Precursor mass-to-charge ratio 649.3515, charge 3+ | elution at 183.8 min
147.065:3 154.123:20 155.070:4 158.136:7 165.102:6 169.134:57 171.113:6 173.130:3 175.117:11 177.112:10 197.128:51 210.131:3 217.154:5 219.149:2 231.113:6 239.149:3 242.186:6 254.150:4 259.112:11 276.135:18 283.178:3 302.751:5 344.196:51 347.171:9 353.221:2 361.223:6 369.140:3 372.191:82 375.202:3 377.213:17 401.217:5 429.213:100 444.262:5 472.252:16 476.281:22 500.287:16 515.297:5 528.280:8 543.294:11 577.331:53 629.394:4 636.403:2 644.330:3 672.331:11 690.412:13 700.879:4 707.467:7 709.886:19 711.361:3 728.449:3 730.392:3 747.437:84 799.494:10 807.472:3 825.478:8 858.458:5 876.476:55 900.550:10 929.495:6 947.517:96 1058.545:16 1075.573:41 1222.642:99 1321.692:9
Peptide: [Gln->pyro-Glu]-QFIGVPVFQAEGLTVTTR
Match confidence: high
Chemical formula: C90H140N22O26
Theoretical neutral mass: 1945.0309 Da
Precursor error: +0.9 ppm
Matched intensity: 85%
Bond coverage: 13 of 17
Taxon: Chlamydomonas reinhardtii
Neutral mass: 1945.033 Da
Order not fixed by the main ion series: Q1-I3, P6-V7
Peak annotations:
175.117 y1
377.213 y3
476.281 y4
577.331 y5
690.412 y6
747.437 y7
876.476 y8
947.517 y9
1075.573 y10
1222.642 y11
709.886 y13²⁺
372.191 b3
429.213 b4
528.280 b5
858.458 y8-H2O
929.495 y9-H2O
1058.545 y10-NH3
700.879 y13-H2O²⁺
231.113 a2
344.196 a3
401.217 a4
500.287 a5
169.134 internal-VP-CO
171.113 internal-IG
197.128 internal-VP
254.150 internal-GVP
276.135 internal-FQ
347.171 internal-FQA
375.202 internal-VFQ
472.252 internal-PVFQ
543.294 internal-PVFQA
672.331 internal-PVFQAE

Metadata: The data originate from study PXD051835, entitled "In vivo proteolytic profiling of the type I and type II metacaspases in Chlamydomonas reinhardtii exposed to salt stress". organism=Chlamydomonas reinhardtii. The digestion used trypsin. These spectra were measured on Q Exactive HF.